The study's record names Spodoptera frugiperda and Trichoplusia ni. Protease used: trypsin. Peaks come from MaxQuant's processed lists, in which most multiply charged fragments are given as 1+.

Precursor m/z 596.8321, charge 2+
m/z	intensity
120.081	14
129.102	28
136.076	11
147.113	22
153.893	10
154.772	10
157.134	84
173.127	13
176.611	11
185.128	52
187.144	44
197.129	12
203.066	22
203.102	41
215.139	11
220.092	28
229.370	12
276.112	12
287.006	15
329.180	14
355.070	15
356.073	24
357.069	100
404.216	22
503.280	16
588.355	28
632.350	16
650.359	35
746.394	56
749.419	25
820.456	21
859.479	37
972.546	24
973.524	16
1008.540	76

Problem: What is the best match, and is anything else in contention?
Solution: ALSTAVFVGEAK
Confidence: 0.99

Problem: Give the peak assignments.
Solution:
147.113	y1
404.216	y4
503.280	y5
650.359	y6
749.419	y7
820.456	y8
1008.540	y10
185.128	b2
129.102	y1-H2O
329.180	y3-H2O
632.350	y6-H2O
157.134	a2
120.081	immonium F

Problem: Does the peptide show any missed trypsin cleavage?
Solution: No, none.

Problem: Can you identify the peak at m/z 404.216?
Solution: It is y4 at m/z 404.216: the last 4 residues (GEAK), charge 1+.